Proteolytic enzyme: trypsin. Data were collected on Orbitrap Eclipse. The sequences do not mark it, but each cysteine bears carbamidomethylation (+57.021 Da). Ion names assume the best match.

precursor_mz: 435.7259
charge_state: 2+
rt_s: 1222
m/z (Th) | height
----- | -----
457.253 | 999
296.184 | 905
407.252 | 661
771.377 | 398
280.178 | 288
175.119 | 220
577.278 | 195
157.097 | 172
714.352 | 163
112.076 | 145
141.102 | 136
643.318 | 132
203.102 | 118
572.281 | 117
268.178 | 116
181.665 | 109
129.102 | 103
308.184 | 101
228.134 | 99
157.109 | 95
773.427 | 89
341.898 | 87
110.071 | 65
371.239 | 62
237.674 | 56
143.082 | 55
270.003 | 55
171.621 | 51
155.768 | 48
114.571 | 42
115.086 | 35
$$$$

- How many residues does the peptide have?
  Residue count: 9.

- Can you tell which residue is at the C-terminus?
  R, arginine.

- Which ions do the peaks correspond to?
  y1: 175.119
y4: 457.253
y5: 572.281
y6: 643.318
y7: 714.352
y8: 771.377
b2: 157.097
b3: 228.134
y1-H2O: 157.109
a2: 129.102
AA-CO internal: 115.086
AA internal: 143.082

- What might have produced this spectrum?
  VGAADPNAR - very strong

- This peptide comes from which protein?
  Gamma-glutamyl-hercynylcysteine sulfoxide hydrolase (egtC, O69670), residues 155 to 163.

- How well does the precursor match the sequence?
  m/z (calc) = 435.7250; error = +2.0 ppm.